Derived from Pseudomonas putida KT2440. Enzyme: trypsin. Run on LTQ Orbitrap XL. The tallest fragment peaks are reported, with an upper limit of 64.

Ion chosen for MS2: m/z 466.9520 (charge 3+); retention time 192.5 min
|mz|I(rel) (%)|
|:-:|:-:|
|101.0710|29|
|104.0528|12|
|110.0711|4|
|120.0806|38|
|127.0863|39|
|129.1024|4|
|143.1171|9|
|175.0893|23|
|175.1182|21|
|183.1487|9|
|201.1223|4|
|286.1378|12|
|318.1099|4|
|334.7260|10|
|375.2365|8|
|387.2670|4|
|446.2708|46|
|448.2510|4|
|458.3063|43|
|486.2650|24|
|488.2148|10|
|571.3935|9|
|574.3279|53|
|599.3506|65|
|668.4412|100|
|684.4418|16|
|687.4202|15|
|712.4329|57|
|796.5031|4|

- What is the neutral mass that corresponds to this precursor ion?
  The calculation (m/z − 1.00728) × 3 returns 1397.834 Da.

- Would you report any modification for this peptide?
  None.

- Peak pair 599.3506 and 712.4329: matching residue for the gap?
  The observed gap, 113.0823, agrees with the residue mass of leucine or isoleucine (L/I), 113.0841.

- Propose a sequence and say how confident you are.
  RLSELILQALSR (prob. 0.99)

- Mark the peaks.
  y1 175.1182; y3 375.2365; y4 446.2708; y5 574.3279; y6 687.4202; b4 486.2650; b5 599.3506; b6 712.4329; b2-NH3 2+ 127.0863; a6 684.4418; int. LS 201.1223; immonium Q 101.0710

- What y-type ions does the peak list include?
  y1, y3, y4, y5 and y6.

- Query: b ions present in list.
  b4, b5 and b6.

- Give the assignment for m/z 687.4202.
  At m/z 687.4202 the ion is y6, which denotes the last 6 residues (LQALSR), charge 1+.